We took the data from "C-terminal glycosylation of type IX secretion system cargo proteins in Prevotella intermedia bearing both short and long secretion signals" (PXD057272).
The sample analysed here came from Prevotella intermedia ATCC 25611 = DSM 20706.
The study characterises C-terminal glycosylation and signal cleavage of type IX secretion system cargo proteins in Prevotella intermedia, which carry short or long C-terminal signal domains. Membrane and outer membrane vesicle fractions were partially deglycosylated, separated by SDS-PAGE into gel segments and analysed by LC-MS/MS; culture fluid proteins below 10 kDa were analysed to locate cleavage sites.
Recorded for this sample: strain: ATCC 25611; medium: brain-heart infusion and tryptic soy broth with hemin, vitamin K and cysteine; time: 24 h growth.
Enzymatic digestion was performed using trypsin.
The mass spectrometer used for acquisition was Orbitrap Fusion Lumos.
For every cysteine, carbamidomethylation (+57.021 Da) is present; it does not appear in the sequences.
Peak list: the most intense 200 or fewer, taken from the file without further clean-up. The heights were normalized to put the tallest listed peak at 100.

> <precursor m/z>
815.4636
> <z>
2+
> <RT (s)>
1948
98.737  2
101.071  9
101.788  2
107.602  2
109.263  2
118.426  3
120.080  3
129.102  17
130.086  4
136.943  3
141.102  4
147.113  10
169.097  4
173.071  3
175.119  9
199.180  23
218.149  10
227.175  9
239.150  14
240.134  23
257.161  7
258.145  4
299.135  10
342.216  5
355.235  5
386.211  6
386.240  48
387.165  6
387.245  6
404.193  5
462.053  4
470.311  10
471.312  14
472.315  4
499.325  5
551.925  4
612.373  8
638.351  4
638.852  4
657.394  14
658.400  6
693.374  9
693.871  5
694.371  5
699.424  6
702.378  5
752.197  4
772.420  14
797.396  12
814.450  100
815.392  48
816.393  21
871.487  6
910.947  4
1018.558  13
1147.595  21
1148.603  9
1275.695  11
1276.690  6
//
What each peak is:
  101.071 imm. Q
  120.080 imm. F
  129.102 y1-H2O
  130.086 y1-NH3
  141.102 internal-PA-CO
  147.113 y1
  169.097 internal-PA
  199.180 a2
  218.149 y2
  227.175 b2
  240.134 internal-PAA
  257.161 internal-QK
  258.145 internal-KE
  355.235 b3
  386.240 y4
  387.245 y4 isotope
  499.325 y5
  612.373 b5
  638.351 y12^2
  638.852 y12^2 isotope
  657.394 y7
  658.400 y7 isotope
  693.374 y13-H2O^2
  693.871 y13-H2O^2 isotope
  694.371 y13-H2O^2 2nd isotope
  702.378 y13^2
  772.420 y8
  871.487 y9
  1018.558 y10
  1147.595 y11
  1148.603 y11 isotope
  1275.695 y12
  1276.690 y12 isotope
Candidate peptides:
#1 IIQKEFVDGTLPAAK (99%)
Elemental formula: C75H124N18O22
Intensity explained: 52%
Backbone bonds with an ion: 11 of 14
Measured neutral mass: 1628.913 Da